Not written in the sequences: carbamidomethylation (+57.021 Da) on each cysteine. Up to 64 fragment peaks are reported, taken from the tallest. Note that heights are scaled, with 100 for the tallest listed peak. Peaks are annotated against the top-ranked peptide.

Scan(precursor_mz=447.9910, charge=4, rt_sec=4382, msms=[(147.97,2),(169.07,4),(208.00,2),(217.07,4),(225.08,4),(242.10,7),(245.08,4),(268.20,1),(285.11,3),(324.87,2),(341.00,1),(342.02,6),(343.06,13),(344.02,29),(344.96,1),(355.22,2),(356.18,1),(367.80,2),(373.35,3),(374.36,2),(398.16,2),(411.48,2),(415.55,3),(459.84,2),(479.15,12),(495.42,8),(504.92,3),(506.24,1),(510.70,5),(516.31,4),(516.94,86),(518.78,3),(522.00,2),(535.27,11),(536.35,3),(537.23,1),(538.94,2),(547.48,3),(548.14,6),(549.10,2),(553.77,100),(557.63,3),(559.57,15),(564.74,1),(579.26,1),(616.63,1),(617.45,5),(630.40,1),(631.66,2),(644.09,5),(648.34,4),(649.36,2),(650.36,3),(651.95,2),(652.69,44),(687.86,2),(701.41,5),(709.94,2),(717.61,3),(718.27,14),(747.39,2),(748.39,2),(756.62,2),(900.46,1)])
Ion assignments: 285.11: y2 +HE, 398.16: y3 +L, 535.27: y4 +H, 648.34: y5 +I, 495.42: y9++, 652.69: y12++ +ADK, 718.27: y13++ +M, 479.15: y13+++, 516.94: y14+++ +L, 242.10: b2 +IQ, 225.08: b2-NH3, 559.57: y10++ or y15+++, 536.35: y4 M+1, 649.36: y5 M+1
Putative peptide: IQLMADKAGNVIHLHE
Estimated confidence: almost certain, 99%
Molecular formula: C78H129N23O23S; Theoretical neutral mass: 1787.9352 Da; Mass error: -0.2 ppm; Intensity explained: 45%; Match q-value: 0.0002; From protein: Pyruvate carboxylase (pyr1, Q9UUE1); Precursor neutral mass: 1787.935 Da

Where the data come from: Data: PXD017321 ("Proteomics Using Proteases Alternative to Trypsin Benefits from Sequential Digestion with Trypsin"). This sample is of Schizosaccharomyces pombe OY26 origin. Recorded for this sample: strain: oy26; material: whole cell lysate; extract: in-gel digest with GluC. Proteolysis: Glu-C. The instrument in this experiment was LTQ Orbitrap Elite; ions were fragmented by CID. Expect fragment mass errors of up to 0.5 m/z.